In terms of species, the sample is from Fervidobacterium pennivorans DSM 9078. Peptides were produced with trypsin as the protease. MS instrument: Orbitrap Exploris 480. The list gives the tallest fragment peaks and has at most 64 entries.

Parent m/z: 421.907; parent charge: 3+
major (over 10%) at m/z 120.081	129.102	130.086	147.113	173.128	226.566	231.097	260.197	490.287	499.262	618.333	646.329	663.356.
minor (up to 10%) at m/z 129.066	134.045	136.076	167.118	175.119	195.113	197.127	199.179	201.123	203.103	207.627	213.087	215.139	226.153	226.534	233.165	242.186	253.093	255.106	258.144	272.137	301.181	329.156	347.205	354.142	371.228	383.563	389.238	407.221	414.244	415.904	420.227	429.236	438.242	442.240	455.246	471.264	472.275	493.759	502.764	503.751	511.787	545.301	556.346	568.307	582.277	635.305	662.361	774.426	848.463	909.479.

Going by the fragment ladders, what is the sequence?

At charge 3+, a precursor m/z of 421.907 gives a neutral mass of 1262.699 Da.

y ions, from the C-terminus, starting at water plus a proton (19.018):
y1 147.113: +128.095 = K
y2 260.197: +113.084 = L/I
y3 389.238: +129.041 = E
y4 490.287: +101.049 = T
The last y ion falls 773.42 short of MH+, which corresponds to unidentified residues

b-ion series, N-terminus onward, starting at 1.007 (a proton):
b2 272.137: +271.130 = a gap, perhaps D + R
b3 329.156: +57.019 = G
b4 442.240: +113.084 = L/I
b5 499.262: +57.022 = G
b6 646.329: +147.067 = F
b7 774.426: +128.097 = K

These steps get as far as <gap 271.130>GLGFKTELK, leaving the gaps open. Each L may be isoleucine.

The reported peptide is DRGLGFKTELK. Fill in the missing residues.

DR accounts for the 271.130 gap (calc. 271.128).
Whole peptide: calculated 1262.698 Da, measured 1262.699.

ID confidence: firm
Peaks accounted for: {"imm. F": 120.081, "y1-H2O": 129.102, "y1-NH3": 130.086, "y1": 147.113, "TE-CO internal": 203.103, "TE-H2O internal": 213.087, "TE internal": 231.097, "y2-H2O": 242.186, "b2-NH3": 255.106, "y2": 260.197, "b2": 272.137, "y5-NH3^2": 301.181, "b3": 329.156, "y3-H2O": 371.228, "y10^3": 383.563, "y3": 389.238, "a4": 414.244, "parent-H2O^3": 415.904, "b8-H2O^2": 429.236, "b8^2": 438.242, "b4": 442.240, "a5": 471.264, "y4-H2O": 472.275, "y4": 490.287, "b9-H2O^2": 493.759, "b5": 499.262, "b9^2": 502.764, "a6": 618.333, "b6": 646.329, "b7": 774.426}